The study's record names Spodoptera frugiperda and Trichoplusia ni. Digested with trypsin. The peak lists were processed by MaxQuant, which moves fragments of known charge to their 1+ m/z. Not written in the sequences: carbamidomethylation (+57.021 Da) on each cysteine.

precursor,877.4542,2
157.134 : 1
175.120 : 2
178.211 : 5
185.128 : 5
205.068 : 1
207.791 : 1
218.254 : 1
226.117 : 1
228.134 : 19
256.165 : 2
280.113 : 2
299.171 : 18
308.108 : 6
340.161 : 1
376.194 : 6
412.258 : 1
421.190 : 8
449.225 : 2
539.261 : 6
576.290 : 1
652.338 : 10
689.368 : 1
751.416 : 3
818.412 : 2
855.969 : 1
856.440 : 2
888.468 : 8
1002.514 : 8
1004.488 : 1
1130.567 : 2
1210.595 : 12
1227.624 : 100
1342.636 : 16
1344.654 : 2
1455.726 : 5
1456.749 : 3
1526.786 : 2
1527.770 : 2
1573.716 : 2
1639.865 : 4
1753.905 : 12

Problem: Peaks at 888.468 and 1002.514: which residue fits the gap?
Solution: The spacing comes out at 114.046. That corresponds to asparagine (N), residue mass 114.043.

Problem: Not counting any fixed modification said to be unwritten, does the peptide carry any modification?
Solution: Yes, the peptide carries carbamylation on the N-terminus.

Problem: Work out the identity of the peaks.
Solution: 175.12: y1 +R; 376.19: y3 +SN; 539.26: y4 +Y; 652.34: y5 +L; 751.42: y6 +V; 888.47: y7 +H; 1002.51: y8 +N; 1130.57: y9 +Q; 1227.62: y10 +P; 1342.64: y11 +D; 1455.73: y12 +L; 1526.79: y13 +A; 1639.87: y14 +I; 228.13: b2 +(carb)-AI; 299.17: b3 +A; 412.26: b4 +L; 1210.60: y10-NH3; 1753.91: precursor; 157.13: IA-CO internal; 185.13: IA internal; 226.12: PQ internal; 340.16: PQN internal; 576.29: PQNHV internal

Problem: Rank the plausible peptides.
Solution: (carb)-AIALDPQNHVLYSNR [85%]

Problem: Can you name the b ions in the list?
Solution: b2, b3 and b4.

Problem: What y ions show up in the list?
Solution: y1, y3, y4, y5, y6, y7, y8, y9, y10, y11, y12, y13 and y14.

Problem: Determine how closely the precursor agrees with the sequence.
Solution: The calculated m/z equals 877.4526; accordingly, the error equals +1.8 ppm.

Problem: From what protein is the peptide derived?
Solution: Stress-induced-phosphoprotein 1 (LOC113497453, A0A7E5VWU5, Trichoplusia ni), residues 30 to 44.